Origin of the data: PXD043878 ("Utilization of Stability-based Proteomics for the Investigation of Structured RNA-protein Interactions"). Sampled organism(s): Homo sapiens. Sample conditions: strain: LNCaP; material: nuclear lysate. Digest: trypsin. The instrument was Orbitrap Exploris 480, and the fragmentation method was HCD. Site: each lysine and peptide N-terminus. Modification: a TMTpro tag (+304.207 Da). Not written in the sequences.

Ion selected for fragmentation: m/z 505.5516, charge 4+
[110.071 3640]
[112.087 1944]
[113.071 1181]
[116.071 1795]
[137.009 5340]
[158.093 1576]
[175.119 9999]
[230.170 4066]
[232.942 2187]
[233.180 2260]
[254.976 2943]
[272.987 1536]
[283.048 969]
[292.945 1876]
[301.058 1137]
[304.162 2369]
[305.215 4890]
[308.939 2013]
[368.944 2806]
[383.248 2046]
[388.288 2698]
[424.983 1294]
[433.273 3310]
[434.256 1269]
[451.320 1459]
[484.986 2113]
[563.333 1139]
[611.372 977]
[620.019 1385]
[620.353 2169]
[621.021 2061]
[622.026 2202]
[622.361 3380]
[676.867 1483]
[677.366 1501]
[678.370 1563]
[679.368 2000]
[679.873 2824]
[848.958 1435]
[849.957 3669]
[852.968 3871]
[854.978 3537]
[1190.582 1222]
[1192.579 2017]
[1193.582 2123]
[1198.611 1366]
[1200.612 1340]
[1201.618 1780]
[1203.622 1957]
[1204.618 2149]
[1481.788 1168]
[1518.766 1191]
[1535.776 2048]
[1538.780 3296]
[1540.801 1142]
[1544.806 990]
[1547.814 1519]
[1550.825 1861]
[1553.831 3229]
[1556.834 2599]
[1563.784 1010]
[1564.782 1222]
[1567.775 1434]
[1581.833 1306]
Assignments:
175.119,y(1)
383.248,y(4)++
433.273,b(1)
563.333,b(4)++
158.093,y(1)-NH3
112.087,Imm-R-NH3
305.215,cleaved tag
Proposed peptide: QMKEEGTKR (prob. 90%)
Modifications: only the fixed ones; Calculated monoisotopic mass: 2018.1764 Da; Mass error: +0.4 ppm; Protein match: Grainyhead-like protein 2 homolog (GRHL2, Q6ISB3); Position in protein: 529-537; Taxon: Homo sapiens; Neutral mass: 2018.177 Da; Residues the ladder does not order: M2-E4, G6-K8